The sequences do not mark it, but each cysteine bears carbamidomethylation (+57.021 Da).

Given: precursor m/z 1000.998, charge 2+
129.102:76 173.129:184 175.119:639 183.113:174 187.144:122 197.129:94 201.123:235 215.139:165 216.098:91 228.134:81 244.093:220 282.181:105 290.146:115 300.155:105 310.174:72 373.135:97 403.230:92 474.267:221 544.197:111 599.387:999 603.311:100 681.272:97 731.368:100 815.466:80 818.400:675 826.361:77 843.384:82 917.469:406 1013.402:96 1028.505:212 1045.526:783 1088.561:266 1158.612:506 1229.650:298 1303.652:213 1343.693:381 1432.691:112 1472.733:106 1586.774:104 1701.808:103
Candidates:
- VTVDNENAIQVSQEALDR (confident, 99%)
PTMs: none
Calculated mass: 1999.9811 Da
Bond coverage: 16 of 17
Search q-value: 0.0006
Precursor neutral mass: 1999.981 Da
Fragment annotation: 175.119 y(1); 290.146 y(2); 403.230 y(3); 474.267 y(4); 603.311 y(5); 731.368 y(6); 818.400 y(7); 917.469 y(8); 1045.526 y(9); 1158.612 y(10); 1229.650 y(11); 1343.693 y(12); 1472.733 y(13); 1586.774 y(14); 1701.808 y(15); 201.123 b(2); 843.384 b(8); 1028.505 y(9)-NH3; 183.113 b(2)-H2O; 282.181 b(3)-H2O; 826.361 b(8)-NH3; 173.129 a(2); 216.098 int. SQ; 228.134 int. QV; 244.093 int. NE; 300.155 int. ALD

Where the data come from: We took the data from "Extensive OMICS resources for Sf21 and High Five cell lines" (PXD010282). Species in the dataset: Spodoptera frugiperda and Trichoplusia ni. Recorded for this sample: strain: Sf21; material: cells; extract: tryptic peptides, high pH reversed-phase prefractionated; method: MaxQuant Andromeda peak list, HCD FTMS. The proteins had been digested by trypsin. The peak lists were processed by MaxQuant, which moves fragments of known charge to their 1+ m/z.